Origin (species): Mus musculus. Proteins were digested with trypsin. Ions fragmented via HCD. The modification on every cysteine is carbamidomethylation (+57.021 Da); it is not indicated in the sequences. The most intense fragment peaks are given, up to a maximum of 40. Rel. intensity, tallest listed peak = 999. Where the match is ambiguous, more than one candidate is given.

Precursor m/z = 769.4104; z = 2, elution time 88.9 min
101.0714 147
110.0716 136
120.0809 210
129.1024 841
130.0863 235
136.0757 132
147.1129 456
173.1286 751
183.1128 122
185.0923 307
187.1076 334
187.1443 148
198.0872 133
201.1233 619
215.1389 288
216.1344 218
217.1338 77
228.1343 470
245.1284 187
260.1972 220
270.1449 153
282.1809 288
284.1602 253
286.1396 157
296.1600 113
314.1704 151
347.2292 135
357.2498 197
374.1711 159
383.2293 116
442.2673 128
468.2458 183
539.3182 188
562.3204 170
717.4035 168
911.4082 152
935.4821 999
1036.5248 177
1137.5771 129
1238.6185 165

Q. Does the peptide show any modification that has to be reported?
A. No reportable modification.

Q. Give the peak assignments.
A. y1 = 147.11, y2 = 260.20, y3 = 347.23, y5 = 562.32, y8 = 935.48, y8++ = 468.25, y9 = 1036.52, y10 = 1137.58, y11 = 1238.62, b2 = 187.11, y1-H2O = 129.10, y1-NH3 = 130.09, b3-H2O = 282.18, b4-H2O = 383.23, internal-PFE = 374.17, F immonium = 120.08

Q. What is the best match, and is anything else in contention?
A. VSITTTPFENTSIK
ID confidence: firm
Close rivals: none